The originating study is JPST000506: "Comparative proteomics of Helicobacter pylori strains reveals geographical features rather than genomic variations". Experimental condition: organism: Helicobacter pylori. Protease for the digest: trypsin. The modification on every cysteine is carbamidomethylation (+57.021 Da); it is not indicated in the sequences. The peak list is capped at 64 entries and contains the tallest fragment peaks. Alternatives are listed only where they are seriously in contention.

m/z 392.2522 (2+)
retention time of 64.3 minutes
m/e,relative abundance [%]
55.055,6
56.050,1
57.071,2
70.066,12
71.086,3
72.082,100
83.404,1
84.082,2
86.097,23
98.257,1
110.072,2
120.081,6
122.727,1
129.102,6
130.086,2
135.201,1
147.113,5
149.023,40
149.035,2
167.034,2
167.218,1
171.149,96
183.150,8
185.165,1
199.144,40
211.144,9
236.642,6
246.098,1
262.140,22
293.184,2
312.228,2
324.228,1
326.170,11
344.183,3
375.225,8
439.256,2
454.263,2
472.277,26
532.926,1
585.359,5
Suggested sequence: VVLPLDK [confident]
Modifications: none | Molecular formula: C37H66N8O10 | Calculated mass: 782.4902 Da | Mass error: -0.4 ppm | Share of listed intensity explained: 84% | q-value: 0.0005 | Observed mass: 782.490 Da | Order not shown by the fragments: none
Labelled peaks:
70.07 immonium P
72.08 immonium V
84.08 immonium K-NH3
86.10 immonium L/I
129.10 y1-H2O
130.09 y1-NH3
147.11 y1
171.15 a2
183.15 int(LP-CO)
199.14 b2
211.14 int(LP)
236.64 y4++
262.14 y2
293.18 y5++
312.23 b3
324.23 int(LPL)
326.17 int(PLD)
375.23 y3
439.26 int(LPLD)
454.26 y4-H2O
472.28 y4
585.36 y5